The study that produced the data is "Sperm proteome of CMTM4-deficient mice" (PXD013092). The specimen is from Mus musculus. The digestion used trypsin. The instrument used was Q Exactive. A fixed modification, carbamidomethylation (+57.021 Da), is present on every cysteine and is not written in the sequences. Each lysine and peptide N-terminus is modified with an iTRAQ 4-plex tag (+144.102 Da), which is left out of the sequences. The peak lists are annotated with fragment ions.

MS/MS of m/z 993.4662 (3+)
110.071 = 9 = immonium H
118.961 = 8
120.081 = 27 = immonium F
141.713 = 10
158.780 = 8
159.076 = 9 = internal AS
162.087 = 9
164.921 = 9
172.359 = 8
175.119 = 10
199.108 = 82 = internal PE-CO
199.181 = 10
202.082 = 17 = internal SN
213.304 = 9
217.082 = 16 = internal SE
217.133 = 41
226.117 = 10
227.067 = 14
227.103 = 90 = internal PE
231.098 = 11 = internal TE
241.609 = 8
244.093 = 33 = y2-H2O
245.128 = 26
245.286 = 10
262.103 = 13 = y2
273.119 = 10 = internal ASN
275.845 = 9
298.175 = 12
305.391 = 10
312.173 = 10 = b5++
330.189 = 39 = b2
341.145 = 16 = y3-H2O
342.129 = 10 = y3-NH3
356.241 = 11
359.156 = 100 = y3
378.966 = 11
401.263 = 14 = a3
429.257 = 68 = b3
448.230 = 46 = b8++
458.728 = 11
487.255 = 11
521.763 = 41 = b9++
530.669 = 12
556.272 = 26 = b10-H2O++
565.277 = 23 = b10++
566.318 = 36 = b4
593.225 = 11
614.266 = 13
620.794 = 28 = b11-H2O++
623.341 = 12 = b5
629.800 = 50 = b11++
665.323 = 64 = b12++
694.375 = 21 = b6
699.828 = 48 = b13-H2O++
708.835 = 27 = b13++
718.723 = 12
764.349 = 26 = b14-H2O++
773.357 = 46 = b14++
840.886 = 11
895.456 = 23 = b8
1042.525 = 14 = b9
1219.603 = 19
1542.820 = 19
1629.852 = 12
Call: NAVHGASNFSEASEIISNVFTEGNPEN
Confidence: 99%
Mods: only the fixed ones; Elemental formula: C124[13C]3H192N35[15N]O47; Monoisotopic mass: 2977.3812 Da; Precursor error: -1.5 ppm; Matched intensity: 75%; Bond coverage: 14 of 26; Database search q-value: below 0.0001; Observed mass: 2977.377 Da; Order taken from the database: N1-A2, S7-N8, I15-N24, E26-N27